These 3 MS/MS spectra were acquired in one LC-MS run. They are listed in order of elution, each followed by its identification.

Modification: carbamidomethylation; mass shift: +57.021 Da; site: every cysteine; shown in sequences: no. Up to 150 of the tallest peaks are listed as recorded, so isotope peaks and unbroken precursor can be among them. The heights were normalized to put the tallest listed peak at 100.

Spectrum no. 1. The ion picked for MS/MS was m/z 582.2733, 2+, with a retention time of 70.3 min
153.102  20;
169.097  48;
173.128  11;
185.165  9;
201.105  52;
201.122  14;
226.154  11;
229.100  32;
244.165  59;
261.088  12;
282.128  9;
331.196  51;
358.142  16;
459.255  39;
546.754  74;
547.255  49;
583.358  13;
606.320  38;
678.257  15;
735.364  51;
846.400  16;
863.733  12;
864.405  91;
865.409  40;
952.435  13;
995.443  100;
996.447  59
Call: APMEEFGASPK
Reliability: 99%
Close rivals: nothing close
Backbone bonds with an ion: 8 of 10
Source protein: Flagellar motor switch protein FliN (fliN, Q51466)
Location: 53-63
Taxon: Pseudomonas aeruginosa
Explained peaks: y2 244.17, y3 331.20, y5 459.26, y6 606.32, y7 735.36, y8 864.41, y9 995.44, y10(2+) 546.75, b2 169.10, y2-H2O 226.15, y8-H2O 846.40, b3-H2O 282.13, internal-PM-CO 201.11, internal-PM 229.10, internal-ME 261.09, internal-PME 358.14, y10(2+) isotope 547.26, y8 isotope 865.41, y9 isotope 996.45

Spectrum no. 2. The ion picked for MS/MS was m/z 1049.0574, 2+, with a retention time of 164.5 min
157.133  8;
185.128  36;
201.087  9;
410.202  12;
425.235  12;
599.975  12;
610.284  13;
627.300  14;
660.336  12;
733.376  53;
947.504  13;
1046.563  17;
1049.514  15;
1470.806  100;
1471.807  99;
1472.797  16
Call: LAEANQPIDVVTLSEQLEK
Reliability: 90%
Close rivals: nothing close
Backbone bonds with an ion: 5 of 18
Source protein: Replicative DNA helicase (dnaB, Q9HUN3)
Location: 68-86
Taxon: Pseudomonas aeruginosa
Explained peaks: y6 733.38, y8 947.50, y9 1046.56, y13 1470.81, b2 185.13, b6 627.30, b6-NH3 610.28, a2 157.13, internal-AE 201.09, internal-PIDV 425.24, y13 isotope 1471.81

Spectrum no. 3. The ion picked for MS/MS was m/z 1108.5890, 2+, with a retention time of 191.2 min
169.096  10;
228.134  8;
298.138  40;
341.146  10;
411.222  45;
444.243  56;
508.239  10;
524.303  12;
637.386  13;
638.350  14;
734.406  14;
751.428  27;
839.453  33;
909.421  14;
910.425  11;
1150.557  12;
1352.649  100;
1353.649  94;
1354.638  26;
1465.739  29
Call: LNPAELLIPDDWPQGLPAEK
Reliability: 90%
Close rivals: nothing close
Backbone bonds with an ion: 6 of 19
Source protein: DNA mismatch repair protein MutS (mutS, Q9HY08)
Location: 170-189
Taxon: Pseudomonas aeruginosa
Explained peaks: y4 444.24, y8 839.45, y12 1352.65, y13 1465.74, b2 228.13, b6 638.35, b7 751.43, b5-NH3 508.24, b7-NH3 734.41, internal-PA 169.10, internal-PAE 298.14, internal-PAEL 411.22, internal-PAELL 524.30, internal-PAELLI 637.39, y12 isotope 1353.65

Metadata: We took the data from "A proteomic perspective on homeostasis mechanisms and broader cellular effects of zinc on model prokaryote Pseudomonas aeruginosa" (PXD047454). organism=Pseudomonas aeruginosa PAO1. Experimental condition: material: cells; medium: M9 minimal medium; time: 16 h (mid-log phase). Peptides were generated by digestion with trypsin. The mass spectrometer used for acquisition was Q Exactive.